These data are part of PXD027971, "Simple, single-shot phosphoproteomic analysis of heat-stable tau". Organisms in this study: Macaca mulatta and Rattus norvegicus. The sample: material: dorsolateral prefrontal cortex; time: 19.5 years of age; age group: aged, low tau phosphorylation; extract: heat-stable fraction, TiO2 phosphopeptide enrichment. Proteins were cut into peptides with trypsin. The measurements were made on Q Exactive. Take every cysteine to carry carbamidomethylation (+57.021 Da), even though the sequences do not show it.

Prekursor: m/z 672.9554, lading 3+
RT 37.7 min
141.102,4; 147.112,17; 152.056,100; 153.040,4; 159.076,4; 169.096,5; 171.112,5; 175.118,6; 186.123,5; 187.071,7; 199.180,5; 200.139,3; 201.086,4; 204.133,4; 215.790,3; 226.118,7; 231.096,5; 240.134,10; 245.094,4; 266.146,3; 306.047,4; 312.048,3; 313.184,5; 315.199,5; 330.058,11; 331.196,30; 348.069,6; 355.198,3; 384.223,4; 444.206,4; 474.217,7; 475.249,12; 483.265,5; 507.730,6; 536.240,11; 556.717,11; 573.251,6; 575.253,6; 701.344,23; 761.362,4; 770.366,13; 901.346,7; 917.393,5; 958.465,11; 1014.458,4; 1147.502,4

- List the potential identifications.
  DKTESVTSGPM(ox)S(ph)PEGSPSK
ID confidence: 99%

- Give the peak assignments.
  331.20 y3, 701.34 y7, 147.11 y1, 770.37 y8-H3PO4, 475.25 y5, 536.24 y11-H3PO4²⁺, 556.72 y10²⁺, 474.22 b4, 226.12 b2-H2O, 507.73 y10-H3PO4²⁺, 575.25 b11²⁺, 917.39 y9-H3PO4, 313.18 y3-H2O, 1014.46 y10-H3PO4, 761.36 b7, 444.21 b9-H2O²⁺

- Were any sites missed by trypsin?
  Number missed: 1, directly after K2.